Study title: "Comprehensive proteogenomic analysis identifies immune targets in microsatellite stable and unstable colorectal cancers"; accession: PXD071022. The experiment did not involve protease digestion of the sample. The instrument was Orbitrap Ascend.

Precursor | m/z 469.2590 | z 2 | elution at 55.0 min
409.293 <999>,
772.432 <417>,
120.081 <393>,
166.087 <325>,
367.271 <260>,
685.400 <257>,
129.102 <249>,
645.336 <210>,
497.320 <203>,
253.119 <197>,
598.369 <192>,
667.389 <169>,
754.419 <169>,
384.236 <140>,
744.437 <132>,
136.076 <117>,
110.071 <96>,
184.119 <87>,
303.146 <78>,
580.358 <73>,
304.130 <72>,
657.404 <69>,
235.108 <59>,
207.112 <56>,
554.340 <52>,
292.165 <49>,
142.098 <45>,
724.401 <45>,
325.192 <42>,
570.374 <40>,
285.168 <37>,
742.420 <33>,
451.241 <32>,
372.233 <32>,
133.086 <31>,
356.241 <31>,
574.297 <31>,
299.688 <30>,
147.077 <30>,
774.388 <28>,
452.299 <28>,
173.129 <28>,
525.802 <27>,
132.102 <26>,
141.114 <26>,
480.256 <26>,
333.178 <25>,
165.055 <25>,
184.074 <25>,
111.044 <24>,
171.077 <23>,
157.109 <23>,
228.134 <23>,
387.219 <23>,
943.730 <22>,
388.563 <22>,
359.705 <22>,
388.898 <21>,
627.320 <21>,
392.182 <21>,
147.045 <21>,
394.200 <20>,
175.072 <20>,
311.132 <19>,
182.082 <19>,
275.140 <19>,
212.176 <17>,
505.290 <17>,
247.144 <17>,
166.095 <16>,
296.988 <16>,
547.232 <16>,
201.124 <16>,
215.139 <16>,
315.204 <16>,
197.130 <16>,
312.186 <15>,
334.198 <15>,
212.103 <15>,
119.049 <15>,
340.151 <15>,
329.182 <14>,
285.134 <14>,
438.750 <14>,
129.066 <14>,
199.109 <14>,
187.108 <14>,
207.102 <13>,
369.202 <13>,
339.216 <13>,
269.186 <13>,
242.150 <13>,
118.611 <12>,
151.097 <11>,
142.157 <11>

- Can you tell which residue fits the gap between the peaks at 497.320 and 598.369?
  The peaks are 101.049 apart, matching threonine (T) with residue mass 101.048.

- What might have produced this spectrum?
  RQVLTSSF, probability 99%

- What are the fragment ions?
  y1 = 166.087 | y2 = 253.119 | y3 = 340.151 | b2 = 285.168 | b3 = 384.236 | b4 = 497.320 | b5 = 598.369 | b5^2 = 299.688 | b6 = 685.400 | b7 = 772.432 | y2-H2O = 235.108 | b5-H2O = 580.358 | b6-H2O = 667.389 | b6-H2O^2 = 334.198 | b7-H2O = 754.419 | a3 = 356.241 | a5 = 570.374 | a6 = 657.404 | a7 = 744.437 | SS-CO internal = 147.077 | SS internal = 175.072 | LT-H2O internal = 197.130 | LT internal = 215.139 | QV internal = 228.134 | imm F = 120.081

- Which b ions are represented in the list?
  b2, b3, b4, b5, b6 and b7.

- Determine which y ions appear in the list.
  y1, y2 and y3.